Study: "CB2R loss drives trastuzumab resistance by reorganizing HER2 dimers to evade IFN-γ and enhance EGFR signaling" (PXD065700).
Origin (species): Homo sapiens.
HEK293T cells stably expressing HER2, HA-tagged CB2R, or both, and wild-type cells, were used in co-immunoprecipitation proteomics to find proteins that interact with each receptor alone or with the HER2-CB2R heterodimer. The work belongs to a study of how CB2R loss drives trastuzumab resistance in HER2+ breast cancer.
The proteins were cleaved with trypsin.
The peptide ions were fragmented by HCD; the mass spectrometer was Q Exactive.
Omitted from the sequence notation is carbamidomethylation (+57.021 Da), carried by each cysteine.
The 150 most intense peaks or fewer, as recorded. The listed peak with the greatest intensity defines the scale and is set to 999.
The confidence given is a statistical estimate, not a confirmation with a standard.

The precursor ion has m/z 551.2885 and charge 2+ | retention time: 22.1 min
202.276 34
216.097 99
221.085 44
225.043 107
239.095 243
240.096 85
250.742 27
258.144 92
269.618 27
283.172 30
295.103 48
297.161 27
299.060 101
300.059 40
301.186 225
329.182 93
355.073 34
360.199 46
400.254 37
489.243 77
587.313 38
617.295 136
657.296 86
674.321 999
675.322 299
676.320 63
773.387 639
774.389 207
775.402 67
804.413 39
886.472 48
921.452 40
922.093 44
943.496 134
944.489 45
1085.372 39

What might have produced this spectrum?
ASGLVGQENAR 99%

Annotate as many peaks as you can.
674.321 y6; 773.387 y7; 675.322 y6 M+1; 301.186 a4; 774.389 y7 M+1; 617.295 y5; 943.496 y9; 216.097 b3; 329.182 b4; 258.144 internal SGL; 657.296 y6-NH3; 489.243 y4; 676.320 y6 M+2; 886.472 y8; 360.199 y3